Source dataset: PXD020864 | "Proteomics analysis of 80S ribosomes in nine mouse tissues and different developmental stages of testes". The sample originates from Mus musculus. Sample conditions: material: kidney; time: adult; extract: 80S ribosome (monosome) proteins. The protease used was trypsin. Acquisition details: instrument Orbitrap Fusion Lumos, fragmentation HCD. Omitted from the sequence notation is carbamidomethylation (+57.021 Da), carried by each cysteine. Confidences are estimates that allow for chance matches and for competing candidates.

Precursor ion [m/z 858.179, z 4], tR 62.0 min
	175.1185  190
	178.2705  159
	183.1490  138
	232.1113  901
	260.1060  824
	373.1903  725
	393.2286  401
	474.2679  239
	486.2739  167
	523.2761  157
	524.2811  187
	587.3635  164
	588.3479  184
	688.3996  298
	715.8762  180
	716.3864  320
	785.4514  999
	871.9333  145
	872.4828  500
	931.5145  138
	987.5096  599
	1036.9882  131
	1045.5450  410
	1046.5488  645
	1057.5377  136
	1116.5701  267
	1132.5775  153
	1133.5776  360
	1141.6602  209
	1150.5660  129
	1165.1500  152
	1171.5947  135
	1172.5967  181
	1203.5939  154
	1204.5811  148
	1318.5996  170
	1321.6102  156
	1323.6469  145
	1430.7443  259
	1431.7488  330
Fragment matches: y1 (175.12), a2 (232.11), b2 (260.11), b3 (373.19), y7(2+) (393.23), y4 (474.27), b4 (486.27), y6 (688.40), y7 (785.45), y8 (872.48), y9 (987.51), y30(3+) (1057.54), y11 (1203.59), y12 (1318.60)
Top candidate: CVLIFGVPSRVPKDEQGSAADSEDSPTIEAVR
Certainty: strong
Alternatives: nothing close
Modified residues: only the fixed ones | Formula: C146H237N41O52S | Calculated mass: 3428.6882 Da | Bonds covered: 11 of 31 | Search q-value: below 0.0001